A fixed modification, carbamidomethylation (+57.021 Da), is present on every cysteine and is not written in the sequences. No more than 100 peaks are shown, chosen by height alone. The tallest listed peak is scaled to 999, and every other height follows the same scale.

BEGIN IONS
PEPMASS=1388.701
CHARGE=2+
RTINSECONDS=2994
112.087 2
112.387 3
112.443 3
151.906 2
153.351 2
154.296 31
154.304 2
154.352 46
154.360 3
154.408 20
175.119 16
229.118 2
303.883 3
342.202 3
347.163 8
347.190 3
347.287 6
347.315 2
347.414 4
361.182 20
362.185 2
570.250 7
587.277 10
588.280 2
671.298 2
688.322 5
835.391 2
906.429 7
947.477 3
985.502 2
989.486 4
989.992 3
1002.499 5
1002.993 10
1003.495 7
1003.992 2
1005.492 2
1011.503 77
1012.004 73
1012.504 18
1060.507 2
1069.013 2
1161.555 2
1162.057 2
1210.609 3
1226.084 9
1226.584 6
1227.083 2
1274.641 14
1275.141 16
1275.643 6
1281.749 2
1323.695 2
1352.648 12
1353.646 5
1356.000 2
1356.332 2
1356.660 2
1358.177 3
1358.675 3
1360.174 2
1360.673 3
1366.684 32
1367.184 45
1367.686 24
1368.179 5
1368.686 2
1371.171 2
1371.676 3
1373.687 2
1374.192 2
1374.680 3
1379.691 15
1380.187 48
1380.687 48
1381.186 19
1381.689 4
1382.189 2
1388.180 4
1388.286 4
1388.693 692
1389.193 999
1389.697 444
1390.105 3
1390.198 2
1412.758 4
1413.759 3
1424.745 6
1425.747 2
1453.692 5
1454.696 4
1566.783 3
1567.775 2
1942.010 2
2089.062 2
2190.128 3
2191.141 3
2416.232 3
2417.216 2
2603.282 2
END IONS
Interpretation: VEIIANDQGNRITPSYVAFTPEGER [0.99]
PTMs: none; Formula: C121H190N34O41; Matched intensity: 89%; From protein: Endoplasmic reticulum chaperone BiP (HSPA5, P11021); Stretches of unproven order: V1-E2, A5-N6, G9-R11, P14-Y16, P21-E22, G23-E24
Marked peaks: 112.09 (Imm-R-NH3), 175.12 (y1), 229.12 (b2), 342.20 (b3), 361.18 (y3), 362.19 (y3 isotope), 570.25 (y5-NH3), 587.28 (y5), 588.28 (y5 isotope), 671.30 (y6-NH3), 688.32 (y6), 835.39 (y7), 906.43 (y8), 947.48 (y17^2), 1002.50 (y18-H2O^2), 1002.99 (y18-NH3^2), 1003.50 (y18-NH3^2 isotope), 1003.99 (y18-NH3^2 2nd isotope), 1005.49 (y9), 1011.50 (y18^2), 1012.00 (y18^2 isotope), 1012.50 (y18^2 2nd isotope), 1060.51 (y19-NH3^2), 1069.01 (y19^2), 1161.56 (y21^2), 1162.06 (y21^2 isotope), 1210.61 (b11), 1274.64 (y23^2), 1275.14 (y23^2 isotope), 1275.64 (y23^2 2nd isotope), 1323.70 (b12), 1352.65 (y12), 1353.65 (y12 isotope), 1379.69 (p-H2O^2), 1380.19 (p-NH3^2), 1380.69 (p-NH3^2 isotope), 1381.19 (p-NH3^2 2nd isotope), 1381.69 (p-NH3^2 3rd isotope), 1388.69 (p^2), 1389.19 (p^2 isotope), 1389.70 (p^2 2nd isotope), 1390.20 (p^2 3rd isotope), 1424.75 (b13), 1425.75 (b13 isotope), 1453.69 (y13), 1454.70 (y13 isotope), 1566.78 (y14), 1567.78 (y14 isotope), 1942.01 (b18), 2089.06 (b19), 2190.13 (b20), 2191.14 (b20 isotope), 2416.23 (b22), 2417.22 (b22 isotope)

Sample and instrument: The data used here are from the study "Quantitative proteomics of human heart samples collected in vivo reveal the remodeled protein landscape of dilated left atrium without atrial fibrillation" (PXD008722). The sample was obtained from Homo sapiens. Conditions of this sample: material: right atrium biopsy; clinical group: mitral valve regurgitation; fraction: 4. The digestion used trypsin. Acquisition: HCD on Q Exactive.